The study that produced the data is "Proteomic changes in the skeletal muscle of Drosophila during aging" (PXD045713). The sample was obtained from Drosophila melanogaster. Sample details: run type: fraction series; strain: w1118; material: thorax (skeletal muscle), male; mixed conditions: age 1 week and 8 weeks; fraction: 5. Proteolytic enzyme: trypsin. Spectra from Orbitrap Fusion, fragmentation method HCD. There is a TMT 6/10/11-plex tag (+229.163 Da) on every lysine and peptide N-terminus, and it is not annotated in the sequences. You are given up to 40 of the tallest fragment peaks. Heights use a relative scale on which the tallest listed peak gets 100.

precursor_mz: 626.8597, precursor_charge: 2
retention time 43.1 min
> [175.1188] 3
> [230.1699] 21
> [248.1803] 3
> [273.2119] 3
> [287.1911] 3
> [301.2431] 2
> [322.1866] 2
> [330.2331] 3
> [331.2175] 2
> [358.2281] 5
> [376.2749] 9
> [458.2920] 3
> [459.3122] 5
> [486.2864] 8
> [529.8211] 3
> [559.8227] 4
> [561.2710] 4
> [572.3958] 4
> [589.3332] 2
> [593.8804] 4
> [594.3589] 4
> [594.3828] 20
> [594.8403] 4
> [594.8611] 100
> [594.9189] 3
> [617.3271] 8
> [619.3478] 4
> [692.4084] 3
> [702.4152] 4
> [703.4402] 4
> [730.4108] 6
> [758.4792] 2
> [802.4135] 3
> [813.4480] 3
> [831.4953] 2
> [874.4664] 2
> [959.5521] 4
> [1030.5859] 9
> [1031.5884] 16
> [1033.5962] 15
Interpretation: GAQMLM[Oxidation]K
Certainty: very likely, 90%
Mass error: -2.9 ppm | Share of listed intensity explained: 62% | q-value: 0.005 | Species: Drosophila melanogaster
Marked peaks:
230.1699 → tag ion
287.1911 → b1
330.2331 → a2
358.2281 → b2
376.2749 → y1
458.2920 → a3
459.3122 → y2-64
486.2864 → b3
572.3958 → y3-64
589.3332 → a4
594.8611 → precursor-64^2
617.3271 → b4
702.4152 → a5
703.4402 → y4-64
730.4108 → b5
813.4480 → b6-64
831.4953 → y5-64